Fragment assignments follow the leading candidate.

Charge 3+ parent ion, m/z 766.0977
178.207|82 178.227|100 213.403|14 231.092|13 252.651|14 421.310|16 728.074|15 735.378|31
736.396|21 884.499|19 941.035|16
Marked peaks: 735.378: y7 | 884.499: y16(2+) | 941.035: y17(2+) +L
Top hit: TSNLLLSHAGILK(+114.04)VGDFGLAR, 60%
Precursor neutral mass: 2295.271 Da

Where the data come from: Sample organism: Homo sapiens. Sample conditions: strain: HEK293T; material: cells; genotype: mysterin RING finger and ATPase mutant (H4014N/K2426A/K2775A) overexpression; extract: K-ε-GG ubiquitin remnant peptide enrichment. Protease: trypsin. Tandem mass spectra were obtained on Orbitrap Fusion Lumos by means of HCD fragmentation.